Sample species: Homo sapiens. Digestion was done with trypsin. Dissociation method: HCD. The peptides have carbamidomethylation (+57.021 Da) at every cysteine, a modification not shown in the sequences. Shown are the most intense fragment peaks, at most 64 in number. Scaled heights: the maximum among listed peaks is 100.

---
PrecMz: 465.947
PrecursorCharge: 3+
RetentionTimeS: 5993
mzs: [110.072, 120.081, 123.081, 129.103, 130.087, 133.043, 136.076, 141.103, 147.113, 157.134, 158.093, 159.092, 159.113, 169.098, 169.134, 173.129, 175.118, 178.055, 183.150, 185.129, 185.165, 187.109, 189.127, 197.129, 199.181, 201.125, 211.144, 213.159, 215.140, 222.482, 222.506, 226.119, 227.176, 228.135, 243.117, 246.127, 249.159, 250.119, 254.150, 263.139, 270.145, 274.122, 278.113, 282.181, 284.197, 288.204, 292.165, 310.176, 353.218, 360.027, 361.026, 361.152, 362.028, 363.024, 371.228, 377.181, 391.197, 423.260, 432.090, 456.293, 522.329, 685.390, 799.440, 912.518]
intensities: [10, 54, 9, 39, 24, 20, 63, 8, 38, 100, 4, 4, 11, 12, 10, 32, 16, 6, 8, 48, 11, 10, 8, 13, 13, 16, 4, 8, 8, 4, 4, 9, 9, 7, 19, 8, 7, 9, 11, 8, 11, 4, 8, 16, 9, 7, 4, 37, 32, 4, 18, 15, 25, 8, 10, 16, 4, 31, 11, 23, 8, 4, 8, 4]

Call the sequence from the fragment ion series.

Precursor: m/z 465.947; charge: 3+; neutral mass: 1394.819 Da.

y ions in order from the C-terminus, measured from water plus a proton (19.018):
y1 147.113: +128.095 = K
y2 310.176: +163.063 = Y
y3 423.260: +113.084 = L/I
y4 522.329: +99.069 = V
y5 685.390: +163.061 = Y
y6 799.440: +114.050 = N
y7 912.518: +113.078 = L/I
From the last y ion up to MH+: 483.31 = a gap (residues unknown)

From a start of one proton (1.007), the b ions read from the N-terminal end:
b2 185.129: +184.122 = a gap that may be A + L/I (this step gives no order)
b3 284.197: +99.068 = V
b4 371.228: +87.031 = S

Given the precursor mass, the b ion at 371.228 and the y ion at 912.518 break bonds that are 113.09 apart: L/I

Putting the steps together: <184.122>VSLLNYVLYK. This is not a full sequence. Any L could be I.

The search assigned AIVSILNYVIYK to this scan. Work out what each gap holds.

- AI: calculated 184.121, observed 184.122
The peptide's calculated mass is 1394.817 Da.

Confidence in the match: 0.99
Fragment assignments: y1-H2O at 129.103 | y1-NH3 at 130.087 | immonium Y at 136.076 | y1 at 147.113 | a2 at 157.134 | int VS-CO at 159.113 | int VS-H2O at 169.098 | int SI-CO at 173.129 | b2 at 185.129 | int IV-CO at 185.165 | int VS at 187.109 | int IL-CO at 199.181 | int SI at 201.125 | int IV at 213.159 | int IL at 227.176 | int LN at 228.135 | int NY-CO at 250.119 | int YV at 263.139 | int NY at 278.113 | b3 at 284.197 | y2-H2O at 292.165 | y2 at 310.176 | b4-H2O at 353.218 | b4 at 371.228 | int NYV at 377.181 | int LNY at 391.197 | y3 at 423.260 | y4 at 522.329 | y5 at 685.390 | y6 at 799.440 | y7 at 912.518